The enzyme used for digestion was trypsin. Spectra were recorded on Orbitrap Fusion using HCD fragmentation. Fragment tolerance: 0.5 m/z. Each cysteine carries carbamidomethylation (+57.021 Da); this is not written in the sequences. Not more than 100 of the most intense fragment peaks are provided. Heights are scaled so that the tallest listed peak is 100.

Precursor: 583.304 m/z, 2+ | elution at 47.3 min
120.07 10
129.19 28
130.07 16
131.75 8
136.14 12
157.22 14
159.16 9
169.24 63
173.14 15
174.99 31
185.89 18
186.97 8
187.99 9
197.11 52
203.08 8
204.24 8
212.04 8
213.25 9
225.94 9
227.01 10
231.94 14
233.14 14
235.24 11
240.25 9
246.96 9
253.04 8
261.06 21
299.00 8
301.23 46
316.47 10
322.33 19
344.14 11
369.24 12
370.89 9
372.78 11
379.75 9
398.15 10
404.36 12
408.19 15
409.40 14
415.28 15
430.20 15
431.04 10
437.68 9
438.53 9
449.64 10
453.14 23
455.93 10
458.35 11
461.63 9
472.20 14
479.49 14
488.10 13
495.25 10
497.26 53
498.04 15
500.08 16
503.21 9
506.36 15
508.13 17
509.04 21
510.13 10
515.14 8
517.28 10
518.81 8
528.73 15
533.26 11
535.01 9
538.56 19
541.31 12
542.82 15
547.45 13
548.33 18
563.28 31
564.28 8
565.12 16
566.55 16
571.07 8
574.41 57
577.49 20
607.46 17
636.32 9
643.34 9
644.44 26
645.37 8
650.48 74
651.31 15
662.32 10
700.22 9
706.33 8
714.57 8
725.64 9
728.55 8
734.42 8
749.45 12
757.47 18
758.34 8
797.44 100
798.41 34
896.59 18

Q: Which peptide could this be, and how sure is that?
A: ATPVFSPYAGR 0.99

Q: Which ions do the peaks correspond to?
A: {"immonium F": 120.07, "immonium Y": 136.14, "b_2+": 173.14, "y_1+": 174.99, "b_3-NH3+": 253.04, "b_4+": 369.24, "y_9++": 497.26, "y_5+": 563.28, "y_5+ isotope": 564.28, "parent-H2O++": 574.41, "y_6+": 650.48, "y_6+ isotope": 651.31, "y_7+": 797.44, "y_7+ isotope": 798.41, "y_8+": 896.59}